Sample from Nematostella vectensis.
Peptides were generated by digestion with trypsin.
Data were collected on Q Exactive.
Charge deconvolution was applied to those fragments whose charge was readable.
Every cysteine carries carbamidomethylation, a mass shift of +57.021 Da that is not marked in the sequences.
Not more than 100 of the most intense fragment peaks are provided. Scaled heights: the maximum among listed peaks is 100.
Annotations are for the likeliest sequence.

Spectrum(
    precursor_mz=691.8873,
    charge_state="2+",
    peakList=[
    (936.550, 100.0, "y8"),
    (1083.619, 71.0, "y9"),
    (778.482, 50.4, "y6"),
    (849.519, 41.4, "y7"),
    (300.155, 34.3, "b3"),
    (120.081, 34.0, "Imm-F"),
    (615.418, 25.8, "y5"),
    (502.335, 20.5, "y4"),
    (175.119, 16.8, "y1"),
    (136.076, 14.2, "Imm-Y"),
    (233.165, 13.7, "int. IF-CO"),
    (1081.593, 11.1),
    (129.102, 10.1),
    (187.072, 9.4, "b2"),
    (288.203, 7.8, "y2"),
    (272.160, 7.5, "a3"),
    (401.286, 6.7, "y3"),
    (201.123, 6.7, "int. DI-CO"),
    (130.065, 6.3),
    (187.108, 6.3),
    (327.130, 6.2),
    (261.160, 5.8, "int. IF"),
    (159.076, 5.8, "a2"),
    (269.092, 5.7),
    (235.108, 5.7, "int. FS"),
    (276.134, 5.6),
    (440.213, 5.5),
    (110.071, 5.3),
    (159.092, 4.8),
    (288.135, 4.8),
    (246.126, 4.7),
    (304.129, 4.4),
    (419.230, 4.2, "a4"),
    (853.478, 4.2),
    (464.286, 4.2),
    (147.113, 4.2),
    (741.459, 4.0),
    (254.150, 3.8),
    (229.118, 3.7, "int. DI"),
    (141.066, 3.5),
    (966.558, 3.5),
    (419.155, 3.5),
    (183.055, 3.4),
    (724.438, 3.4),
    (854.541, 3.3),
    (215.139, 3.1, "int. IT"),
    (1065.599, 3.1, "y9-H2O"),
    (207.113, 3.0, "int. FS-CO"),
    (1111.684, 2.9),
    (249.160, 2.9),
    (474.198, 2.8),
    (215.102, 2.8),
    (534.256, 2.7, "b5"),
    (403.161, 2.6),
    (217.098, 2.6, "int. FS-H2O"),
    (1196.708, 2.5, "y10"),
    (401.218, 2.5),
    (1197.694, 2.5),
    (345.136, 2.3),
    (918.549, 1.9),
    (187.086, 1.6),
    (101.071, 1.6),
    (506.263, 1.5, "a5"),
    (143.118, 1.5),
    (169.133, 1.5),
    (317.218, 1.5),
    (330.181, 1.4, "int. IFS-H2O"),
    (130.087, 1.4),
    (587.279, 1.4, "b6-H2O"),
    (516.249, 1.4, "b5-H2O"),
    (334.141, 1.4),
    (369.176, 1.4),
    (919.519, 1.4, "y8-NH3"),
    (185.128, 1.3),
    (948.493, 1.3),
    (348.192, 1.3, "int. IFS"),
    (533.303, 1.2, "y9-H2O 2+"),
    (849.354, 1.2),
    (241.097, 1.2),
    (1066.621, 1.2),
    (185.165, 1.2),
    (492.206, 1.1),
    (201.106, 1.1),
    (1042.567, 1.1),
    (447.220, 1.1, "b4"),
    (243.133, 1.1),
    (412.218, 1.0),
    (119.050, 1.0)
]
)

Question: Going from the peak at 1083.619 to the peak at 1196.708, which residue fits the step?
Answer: The gap amounts to 113.089; the matching residue is leucine or isoleucine (L/I) at residue mass 113.084.

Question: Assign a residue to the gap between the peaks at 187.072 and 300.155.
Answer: With a residue mass of 113.084, leucine or isoleucine (L/I) matches the gap of 113.083.

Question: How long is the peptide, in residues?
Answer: 12 amino acid residues.

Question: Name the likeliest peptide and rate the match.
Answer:
1. ADIFSAYITLLR (99%)

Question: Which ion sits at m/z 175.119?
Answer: Ion y1 is the peak at m/z 175.119: the last residue (R), charge 1+.

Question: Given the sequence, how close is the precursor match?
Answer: The m/z calculates to 691.8876, so the error is -0.4 ppm.

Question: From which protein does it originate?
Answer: Cullin-associated NEDD8-dissociated protein 1 (NEMVEDRAFT_v1g128552, A7SR99), residues 394 to 405.

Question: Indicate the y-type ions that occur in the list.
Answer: y1, y2, y3, y4, y5, y6, y7, y8, y9 and y10.